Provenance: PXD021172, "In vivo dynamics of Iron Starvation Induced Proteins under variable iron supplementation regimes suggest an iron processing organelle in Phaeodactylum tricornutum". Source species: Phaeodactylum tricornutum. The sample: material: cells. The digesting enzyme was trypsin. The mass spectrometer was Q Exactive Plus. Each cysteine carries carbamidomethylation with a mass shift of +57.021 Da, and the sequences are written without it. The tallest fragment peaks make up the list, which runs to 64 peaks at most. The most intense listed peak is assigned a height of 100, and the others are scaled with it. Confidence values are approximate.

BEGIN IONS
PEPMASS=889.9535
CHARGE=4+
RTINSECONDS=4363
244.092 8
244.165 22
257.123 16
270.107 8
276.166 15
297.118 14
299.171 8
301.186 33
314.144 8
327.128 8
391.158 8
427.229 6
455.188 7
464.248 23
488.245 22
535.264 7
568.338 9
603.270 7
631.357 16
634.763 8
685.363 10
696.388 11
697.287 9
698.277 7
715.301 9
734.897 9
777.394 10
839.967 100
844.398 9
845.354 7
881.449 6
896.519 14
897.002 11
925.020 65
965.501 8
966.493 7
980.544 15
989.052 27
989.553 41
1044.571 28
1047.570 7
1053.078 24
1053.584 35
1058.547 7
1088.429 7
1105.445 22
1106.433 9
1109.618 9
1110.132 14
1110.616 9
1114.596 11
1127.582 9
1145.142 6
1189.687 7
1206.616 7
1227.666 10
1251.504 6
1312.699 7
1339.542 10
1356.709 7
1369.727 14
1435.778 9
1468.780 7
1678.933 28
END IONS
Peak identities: 839.967 y14++ | 925.020 y16++ | 989.553 y17++ 13C | 1053.584 y18++ 13C | 301.186 y3 | 1678.933 y14 | 1044.571 y18-NH3++ | 989.052 y17++ | 1053.078 y18++ | 464.248 y4 | 244.165 y2 | 1105.445 b10 | 257.123 internal-QQ | 980.544 y17-NH3++ | 1369.727 y11 | 896.519 y15++ | 1339.542 b12 | 685.363 y11++ | 697.287 b7-H2O | 1109.618 y19++ | 715.301 b7 | 734.897 y12++ | 299.171 internal-QGL | 244.092 internal-DQ | 314.144 internal-QQG | 270.107 b3-H2O | 327.128 b4-H2O | 965.501 y8 | 391.158 internal-QFD | 1088.429 b10-NH3 | 698.277 b7-NH3 | 1468.780 y12 | 845.354 b8-NH3 | 455.188 b5-H2O | 427.229 internal-IQQG | 1145.142 y20++ | 1251.504 b11-NH3
Shortlist:
  ESAGQNQFDQYAIQQGLPLVTFRPQYIYGPK	very strong, 99%
Mods: none
Chemical formula: C163H242N42O48
Bonds covered: 15 of 30
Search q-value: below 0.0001
Protein: NAD-dependent epimerase/dehydratase domain-containing protein (PTTT1_LOCUS5212, A0A8J9S034)
Residues: 184-214
Neutral mass: 3555.785 Da
Residues whose order the peaks leave open: E1-Q7, F8-Q10, P18-L19, T21-R23, P24-I27, P30-K31